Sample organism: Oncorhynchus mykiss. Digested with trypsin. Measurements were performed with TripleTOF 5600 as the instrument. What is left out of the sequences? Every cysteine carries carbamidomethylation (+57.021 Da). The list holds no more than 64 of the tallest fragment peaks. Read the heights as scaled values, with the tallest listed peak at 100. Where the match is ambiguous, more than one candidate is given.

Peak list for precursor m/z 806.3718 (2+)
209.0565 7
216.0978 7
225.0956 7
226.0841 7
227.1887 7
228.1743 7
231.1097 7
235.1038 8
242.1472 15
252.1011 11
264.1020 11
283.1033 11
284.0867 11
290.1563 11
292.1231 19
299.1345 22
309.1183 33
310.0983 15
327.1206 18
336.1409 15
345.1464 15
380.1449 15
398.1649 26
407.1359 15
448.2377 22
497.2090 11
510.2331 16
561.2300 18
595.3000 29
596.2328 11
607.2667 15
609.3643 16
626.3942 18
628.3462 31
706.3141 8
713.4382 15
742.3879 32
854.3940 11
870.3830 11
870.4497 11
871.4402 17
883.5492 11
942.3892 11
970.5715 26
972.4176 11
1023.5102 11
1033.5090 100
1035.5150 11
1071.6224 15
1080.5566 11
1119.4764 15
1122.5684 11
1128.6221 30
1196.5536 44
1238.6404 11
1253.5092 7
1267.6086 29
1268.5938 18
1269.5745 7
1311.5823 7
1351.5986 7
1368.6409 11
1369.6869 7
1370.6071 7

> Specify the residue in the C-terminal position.
K, lysine.

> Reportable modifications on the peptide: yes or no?
No reportable modification.

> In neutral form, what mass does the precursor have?
Taking the proton mass 1.00728 off the m/z and then multiplying by 2 gives 1610.729 Da.

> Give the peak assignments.
- 448.2377: y4
- 595.3000: y5
- 742.3879: y6
- 870.4497: y7
- 1033.5090: y8
- 1196.5536: y9
- 1267.6086: y10
- 1368.6409: y11
- 345.1464: b3
- 870.3830: b7
- 228.1743: y2-18
- 1351.5986: y11-17
- 226.0841: b2-18
- 398.1649: b4-18
- 561.2300: b5-18
- 216.0978: a2
- 497.2090: FFSD internal

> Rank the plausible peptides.
* ENTAYYQFFSDVK 99%

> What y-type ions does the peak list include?
y4, y5, y6, y7, y8, y9, y10 and y11.